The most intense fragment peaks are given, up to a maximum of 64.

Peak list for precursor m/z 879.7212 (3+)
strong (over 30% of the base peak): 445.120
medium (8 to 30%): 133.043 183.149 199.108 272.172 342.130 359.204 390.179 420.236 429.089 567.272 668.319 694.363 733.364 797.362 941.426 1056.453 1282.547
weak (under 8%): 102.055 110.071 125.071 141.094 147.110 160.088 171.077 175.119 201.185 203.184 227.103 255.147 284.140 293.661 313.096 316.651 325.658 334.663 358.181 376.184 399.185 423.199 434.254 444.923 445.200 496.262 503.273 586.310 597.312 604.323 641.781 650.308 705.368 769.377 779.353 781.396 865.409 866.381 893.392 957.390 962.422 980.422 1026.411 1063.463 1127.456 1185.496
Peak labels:
ion	m/z
b1	420.24
b4	797.36
y6	694.36
y8	941.43
int. PED	342.13
imm C(cam)	133.04
y3	359.20
b2	567.27
y11	1282.55
b4-CH4SO	733.36
y2	272.17
y9	1056.45
b3	668.32
y4	496.26
y1	175.12
y7	781.40
b3-H2O	650.31
imm E	102.06
b2-CH4SO	503.27
imm H	110.07
b7-H2O	1127.46
b5-CH4SO	893.39
b5	957.39
y10	1185.50
b3-CH4SO	604.32
b6-H2O	1026.41
y5	597.31
y2-NH3	255.15
b6-CH4SO	980.42
int. SPTH	423.20
y11++	641.78
a4	769.38
b4-H2O	779.35
First choice: (+304.21)-DM(+15.99)TEC(+57.02)STPLPEDC(+57.02)SPTHSPR, 99%
PTMs: an iTRAQ 8-plex tag on the N-terminus, oxidation on M2, carbamidomethylation on C5 and carbamidomethylation on C13
Elemental formula: C99[13C]7H169N30[15N]O41S3
Calculated mass: 2636.1460 Da
Share of listed intensity explained: 51%
Bonds covered: 16 of 19
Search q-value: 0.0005
Protein match: A-kinase anchor protein 13 (Akap13, F1M3G7)
Neutral mass: 2636.142 Da
Residues whose order the peaks leave open: S6-L9

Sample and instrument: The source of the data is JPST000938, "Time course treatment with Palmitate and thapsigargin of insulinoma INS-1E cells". Sample origin: Rattus rattus. The sample: material: INS-1E insulinoma cells; strain: INS-1E. Enzymatic digestion was performed using trypsin. MS2 spectra: HCD, acquired on LTQ Orbitrap Velos.